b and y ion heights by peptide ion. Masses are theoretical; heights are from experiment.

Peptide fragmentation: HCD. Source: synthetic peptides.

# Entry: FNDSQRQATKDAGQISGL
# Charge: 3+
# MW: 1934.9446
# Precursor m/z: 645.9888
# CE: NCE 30
132.102 810 (y1)
189.123 1000 (y2)
262.119 290 (b2)
276.155 520 (y3)
374.672 20 (b6++)
377.146 140 (b3)
389.239 50 (y4)
464.178 30 (b4)
474.220 40 (b8++)
588.791 30 (b10++)
592.236 30 (b5)
645.357 580 (y7)
681.823 60 (b12++)
710.334 110 (b13++)
748.337 170 (b6)
760.384 40 (y8)
774.363 700 (b14++)
780.410 70 (y15++)
830.906 220 (b15++)
837.924 120 (y16++)
874.422 150 (b16++)
876.396 130 (b7)
894.945 100 (y17++)
902.932 160 (b17++)
947.433 290 (b8)
1048.481 310 (b9)
1176.576 50 (b10)
1291.603 80 (b11)

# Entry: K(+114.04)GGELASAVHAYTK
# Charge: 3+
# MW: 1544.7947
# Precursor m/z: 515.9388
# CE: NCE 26
147.113 270 (y1)
248.160 170 (y2)
300.167 230 (b2)
310.164 640 (y5++)
335.680 90 (b6++)
357.188 90 (b3)
359.698 330 (y6++)
379.196 140 (b7++)
395.216 200 (y7++)
411.224 210 (y3)
414.714 70 (b8++)
438.732 640 (y8++)
464.248 60 (b9++)
474.251 310 (y9++)
482.261 560 (y4)
486.231 350 (b4)
530.793 230 (y10++)
532.778 310 (b10++)
568.296 220 (b11++)
595.314 60 (y11++)
599.315 550 (b5)
619.320 1000 (y5)
623.825 540 (y12++)
649.828 200 (b12++)
652.336 570 (y13++)
670.352 370 (b6)
700.352 270 (b13++)
718.388 420 (y6)
757.384 180 (b7)
789.425 280 (y7)
828.421 320 (b8)
876.457 410 (y8)
927.489 150 (b9)
947.495 150 (y9)
1060.579 20 (y10)

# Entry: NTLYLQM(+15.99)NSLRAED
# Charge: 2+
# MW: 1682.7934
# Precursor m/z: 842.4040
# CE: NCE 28
134.045 20 (y1)
216.098 910 (b2)
263.087 40 (y2)
329.182 990 (b3)
334.124 90 (y3)
490.226 460 (y4)
492.245 560 (b4)
540.243 90 (y9++)
596.785 120 (y10++)
603.310 200 (y5)
605.329 150 (b5)
675.845 170 (b11++)
678.317 180 (y11++)
690.342 230 (y6)
711.364 90 (b12++)
733.388 80 (b6)
734.859 140 (y12++)
775.885 90 (b13++)
785.383 30 (y13++)
804.385 360 (y7)
880.423 40 (b7)
951.420 550 (y8)
1079.479 880 (y9)
1081.498 40 (b9)
1192.563 1000 (y10)
1194.582 40 (b10)
1350.683 100 (b11)
1355.626 880 (y11)
1421.721 40 (b12)
1468.710 150 (y12)

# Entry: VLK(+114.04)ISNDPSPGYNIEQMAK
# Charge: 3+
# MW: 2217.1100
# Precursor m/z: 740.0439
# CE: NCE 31
147.113 80 (y1)
213.160 130 (b2)
218.150 80 (y2)
349.190 70 (y3)
442.745 30 (b7++)
455.298 210 (b3)
477.249 80 (y4)
568.382 110 (b4)
575.782 1000 (y10++)
606.292 190 (y5)
619.298 30 (y11++)
655.414 40 (b5)
667.824 70 (y12++)
719.376 120 (y6)
725.338 20 (y13++)
833.419 210 (y7)
882.417 20 (y16++)
884.484 160 (b7)
996.482 130 (y8)
1003.486 70 (y17++)
1053.503 210 (y9)
1068.568 150 (b9)
1150.556 510 (y10)
1237.588 50 (y11)
1334.641 70 (y12)

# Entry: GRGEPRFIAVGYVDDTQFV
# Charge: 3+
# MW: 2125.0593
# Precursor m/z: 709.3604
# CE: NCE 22
118.086 40 (y1)
265.155 400 (y2)
393.213 30 (y3)
457.254 20 (b8++)
492.772 40 (b9++)
542.307 80 (b10++)
570.817 30 (b11++)
652.349 140 (b12++)
653.348 40 (b6)
701.883 230 (b13++)
759.397 110 (b14++)
816.910 210 (b15++)
867.434 170 (b16++)
931.463 1000 (b17++)
956.976 10 (y17++)
1004.997 70 (b18++)

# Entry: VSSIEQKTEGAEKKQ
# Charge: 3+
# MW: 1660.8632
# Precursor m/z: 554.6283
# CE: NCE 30
147.076 120 (y1)
187.108 230 (b2)
274.140 30 (b3)
275.171 100 (y2)
302.177 10 (y5++)
330.687 50 (y6++)
395.209 10 (y7++)
403.266 60 (y3)
445.733 20 (y8++)
501.759 10 (b9++)
509.780 70 (y9++)
516.266 30 (b5)
530.269 10 (b10++)
532.309 40 (y4)
565.788 50 (b11++)
573.809 120 (y10++)
603.346 30 (y5)
638.331 400 (y11++)
660.367 120 (y6)
694.873 220 (y12++)
738.389 880 (y13++)
758.404 30 (b14++)
781.905 1000 (y14++)
789.410 60 (y7)
890.458 80 (y8)
1018.553 30 (y9)
1146.611 20 (y10)

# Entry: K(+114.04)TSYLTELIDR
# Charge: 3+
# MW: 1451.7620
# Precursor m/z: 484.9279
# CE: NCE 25
175.119 140 (y1)
202.119 30 (y3++)
258.661 100 (y4++)
290.146 270 (y2)
323.182 10 (y5++)
344.193 50 (b2)
354.190 10 (b5++)
373.706 170 (y6++)
403.230 930 (y3)
404.714 80 (b6++)
431.225 50 (b3)
469.235 50 (b7++)
511.779 20 (y8++)
516.314 1000 (y4)
525.777 20 (b8++)
594.288 660 (b4)
645.357 740 (y5)
707.372 620 (b5)
746.404 550 (y6)
808.420 190 (b6)
859.488 30 (y7)
937.463 370 (b7)
1050.547 40 (b8)

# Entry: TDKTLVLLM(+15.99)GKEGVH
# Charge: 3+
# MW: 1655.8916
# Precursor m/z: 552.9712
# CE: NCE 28
156.077 1000 (y1)
217.082 210 (b2)
255.145 20 (y2)
285.156 10 (y5++)
312.167 80 (y3)
313.666 90 (y6++)
329.692 40 (b6++)
345.177 190 (b3)
386.234 110 (b7++)
387.184 310 (y7++)
441.209 130 (y4)
442.776 80 (b8++)
443.726 450 (y8++)
446.225 200 (b4)
500.268 400 (y9++)
516.294 40 (b9++)
549.802 480 (y10++)
559.309 180 (b5)
569.304 60 (y5)
606.344 470 (y11++)
626.326 480 (y6)
656.868 830 (y12++)
658.377 390 (b6)
673.373 40 (b12++)
701.884 50 (b13++)
720.916 360 (y13++)
751.418 160 (b14++)
771.461 400 (b7)
773.361 420 (y7)
778.429 60 (y14++)
884.545 100 (b8)
886.445 170 (y8)
999.529 60 (y9)
1031.581 20 (b9)
1098.598 20 (y10)

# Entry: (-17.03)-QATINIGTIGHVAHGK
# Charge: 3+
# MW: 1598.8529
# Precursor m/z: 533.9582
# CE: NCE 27
147.113 20 (y1)
183.076 30 (b2)
204.134 60 (y2)
284.124 90 (b3)
324.682 10 (y6++)
341.193 30 (y3)
353.193 40 (y7++)
397.208 130 (b4)
409.735 50 (y8++)
412.230 40 (y4)
460.259 60 (y9++)
488.770 830 (y10++)
511.251 80 (b5)
545.312 420 (y11++)
594.822 20 (b12++)
602.333 1000 (y12++)
624.335 90 (b6)
648.358 30 (y6)
658.875 110 (y13++)
705.379 90 (y7)
709.399 30 (y14++)
818.463 30 (y8)
919.511 10 (y9)
976.532 80 (y10)

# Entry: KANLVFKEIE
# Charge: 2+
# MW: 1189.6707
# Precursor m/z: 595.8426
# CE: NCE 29
148.060 444 (y1)
200.139 333 (b2)
261.145 519 (y2)
427.266 296 (b4)
465.774 1000 (b8++)
518.282 741 (y4)
522.316 703 (b9++)
526.335 593 (b5)
665.350 630 (y5)
673.403 630 (b6)
764.419 481 (y6)
801.498 407 (b7)
930.541 815 (b8)
991.546 444 (y8)
1062.583 333 (y9)